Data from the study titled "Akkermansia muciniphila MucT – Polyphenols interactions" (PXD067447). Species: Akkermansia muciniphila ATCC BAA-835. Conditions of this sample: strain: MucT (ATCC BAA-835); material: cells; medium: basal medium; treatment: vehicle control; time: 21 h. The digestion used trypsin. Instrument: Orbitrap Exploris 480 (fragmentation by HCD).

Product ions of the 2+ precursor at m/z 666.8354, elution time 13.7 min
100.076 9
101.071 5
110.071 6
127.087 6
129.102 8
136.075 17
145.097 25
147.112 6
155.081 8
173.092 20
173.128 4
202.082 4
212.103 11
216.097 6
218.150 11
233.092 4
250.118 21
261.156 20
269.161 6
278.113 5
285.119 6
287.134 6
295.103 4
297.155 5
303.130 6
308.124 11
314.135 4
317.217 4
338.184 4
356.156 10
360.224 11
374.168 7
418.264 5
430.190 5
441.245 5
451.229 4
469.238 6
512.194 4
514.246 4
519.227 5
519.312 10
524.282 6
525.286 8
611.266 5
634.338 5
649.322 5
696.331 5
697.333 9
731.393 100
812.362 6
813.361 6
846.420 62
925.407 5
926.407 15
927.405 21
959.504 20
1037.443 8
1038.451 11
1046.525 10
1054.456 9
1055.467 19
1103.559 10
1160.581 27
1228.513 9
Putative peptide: ATGGSIDPDTTVAK (prob. 99%)
Elemental formula: C55H93N15O23
Error: -0.5 ppm
Intensity explained: 55%
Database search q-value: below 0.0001
From protein: Uncharacterized protein (Amuc_2023, B2UP62)
Precursor neutral mass: 1331.656 Da
Stretches of unproven order: A1-T2
Assigned peaks: 129.10: y1-H2O; 145.10: a2; 147.11: y1; 155.08: b2-H2O; 173.09: b2; 202.08: internal GGS; 212.10: b3-H2O; 216.10: internal TGG; 218.15: y2; 287.13: b4; 303.13: internal TGGS; 314.14: internal PDT; 317.22: y3; 356.16: b5-H2O; 374.17: b5; 418.26: y4; 469.24: b6-H2O; 519.31: y5; 634.34: y6; 731.39: y7; 846.42: y8; 959.50: y9; 1046.53: y10; 1103.56: y11; 1160.58: y12